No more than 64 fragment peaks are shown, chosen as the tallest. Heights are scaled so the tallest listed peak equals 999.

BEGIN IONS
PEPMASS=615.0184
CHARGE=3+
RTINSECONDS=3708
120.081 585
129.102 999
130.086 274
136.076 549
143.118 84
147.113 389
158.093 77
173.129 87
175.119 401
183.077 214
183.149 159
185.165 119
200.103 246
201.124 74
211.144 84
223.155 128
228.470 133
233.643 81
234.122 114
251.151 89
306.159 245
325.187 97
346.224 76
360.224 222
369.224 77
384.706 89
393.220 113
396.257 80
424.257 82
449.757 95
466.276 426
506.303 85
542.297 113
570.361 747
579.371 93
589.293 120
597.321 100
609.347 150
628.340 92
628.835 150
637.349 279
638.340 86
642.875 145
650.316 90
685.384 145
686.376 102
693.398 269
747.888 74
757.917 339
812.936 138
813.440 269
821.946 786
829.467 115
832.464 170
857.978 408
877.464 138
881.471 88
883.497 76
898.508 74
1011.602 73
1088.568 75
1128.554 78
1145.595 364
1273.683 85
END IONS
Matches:
#1 KGTLNRDLLFDPLGGVK (confident, 99%)
Mods: none; Elemental formula: C83H139N23O24; Monoisotopic mass: 1842.0363 Da; Source protein: Zinc finger CCCH domain-containing protein 7B (ZC3H7B, Q9UGR2); Order taken from the database: T3-D7, P12-L13, G14-V16
Annotated peaks: 129.102 [y1-H2O], 570.361 [y6], 120.081 [Imm-F], 857.978 [y16²⁺], 147.113 [y1], 637.349 [b11²⁺], 130.086 [y1-NH3], 360.224 [y4], 832.464 [y8], 628.835 [b11-NH3²⁺], 609.347 [precursor-NH3³⁺], 685.384 [y7], 829.467 [y15²⁺], 393.220 [b7²⁺], 325.187 [internal PLGG], 449.757 [b8²⁺], 628.340 [b11-H2O²⁺], 384.706 [b7-NH3²⁺], 881.471 [b8-NH3], 1273.683 [b11], 506.303 [b9²⁺], 424.257 [internal PLGGV], 898.508 [b8], 1011.602 [b9]

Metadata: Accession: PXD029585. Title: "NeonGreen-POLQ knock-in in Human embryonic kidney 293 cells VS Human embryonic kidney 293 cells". The sample was sourced from Homo sapiens. Recorded for this sample: strain: HEK-293T; material: nuclear extract; extract: mNeonGreen-Trap immunoprecipitation. Digestion enzyme: trypsin. Run on Orbitrap Exploris 480, fragmented with HCD.